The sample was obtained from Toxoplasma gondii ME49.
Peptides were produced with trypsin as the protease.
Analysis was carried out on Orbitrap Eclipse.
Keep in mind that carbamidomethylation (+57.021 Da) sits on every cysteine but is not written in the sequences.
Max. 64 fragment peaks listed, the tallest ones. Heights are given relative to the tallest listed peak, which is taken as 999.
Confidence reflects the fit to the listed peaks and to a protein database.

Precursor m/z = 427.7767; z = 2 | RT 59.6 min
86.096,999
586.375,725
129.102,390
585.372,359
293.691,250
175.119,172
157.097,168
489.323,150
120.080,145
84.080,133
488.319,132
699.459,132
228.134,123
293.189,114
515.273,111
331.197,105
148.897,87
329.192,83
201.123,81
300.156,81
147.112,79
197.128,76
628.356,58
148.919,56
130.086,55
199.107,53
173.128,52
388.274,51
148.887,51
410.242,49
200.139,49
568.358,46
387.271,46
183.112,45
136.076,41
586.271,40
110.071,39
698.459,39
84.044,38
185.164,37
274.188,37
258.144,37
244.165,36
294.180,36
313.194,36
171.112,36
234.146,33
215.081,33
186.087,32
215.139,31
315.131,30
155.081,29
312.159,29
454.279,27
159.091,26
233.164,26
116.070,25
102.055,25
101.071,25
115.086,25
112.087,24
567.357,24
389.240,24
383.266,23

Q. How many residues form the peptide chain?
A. Residue count: 8.

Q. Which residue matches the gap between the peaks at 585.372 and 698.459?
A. For a gap of 113.087, the match is leucine or isoleucine (L/I), with residue mass 113.084.

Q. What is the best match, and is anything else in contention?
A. GVLPTLVR
Posterior probability: 0.99

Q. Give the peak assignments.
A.
86.096	immonium L/I
112.087	immonium R-NH3
129.102	a2
157.097	b2
175.119	y1
274.188	y2
293.189	y5 2+
387.271	y3
488.319	y4
567.357	y5-H2O
585.372	y5
698.459	y6

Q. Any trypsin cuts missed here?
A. No site was missed.